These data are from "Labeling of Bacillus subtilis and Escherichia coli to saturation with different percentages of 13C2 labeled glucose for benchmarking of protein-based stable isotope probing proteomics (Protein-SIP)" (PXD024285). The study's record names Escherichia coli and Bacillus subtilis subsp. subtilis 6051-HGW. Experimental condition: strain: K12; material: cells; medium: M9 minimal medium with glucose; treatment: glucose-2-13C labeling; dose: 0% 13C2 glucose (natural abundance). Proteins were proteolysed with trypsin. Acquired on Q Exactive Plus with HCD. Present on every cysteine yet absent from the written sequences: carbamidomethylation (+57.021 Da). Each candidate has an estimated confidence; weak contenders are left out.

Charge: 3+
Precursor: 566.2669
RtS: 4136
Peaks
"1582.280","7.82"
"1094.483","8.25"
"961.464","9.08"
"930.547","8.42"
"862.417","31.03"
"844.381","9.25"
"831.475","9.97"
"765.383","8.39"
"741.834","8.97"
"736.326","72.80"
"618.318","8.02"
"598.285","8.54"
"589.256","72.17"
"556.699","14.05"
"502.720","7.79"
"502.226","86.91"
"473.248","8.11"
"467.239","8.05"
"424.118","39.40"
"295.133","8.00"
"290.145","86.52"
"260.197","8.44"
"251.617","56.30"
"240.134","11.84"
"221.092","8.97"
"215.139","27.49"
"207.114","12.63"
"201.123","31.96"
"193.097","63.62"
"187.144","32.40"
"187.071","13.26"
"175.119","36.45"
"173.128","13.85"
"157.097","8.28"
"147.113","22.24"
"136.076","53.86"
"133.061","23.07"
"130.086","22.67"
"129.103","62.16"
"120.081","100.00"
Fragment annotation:
175.119 → y1
290.145 → y2
502.226 → y4
251.617 → y4^2+
589.256 → y5
295.133 → y5^2+
736.326 → y6
1094.483 → y10
741.834 → y13^2+
215.139 → b2
961.464 → b9
598.285 → b11^2+
844.381 → b8-18
187.144 → a2
120.081 → immonium F
Rank 1: LTMEKGDSVFSPDDR
How sure: confident
Competing matches: none in contention
Modifications: none
Elemental formula: C71H113N19O27S
Monoisotopic mass: 1695.7774 Da
Explained intensity: 55%
Protein: Argininosuccinate synthase (argG, Q8X9M0)
Protein positions: 387-401
Organism: Escherichia coli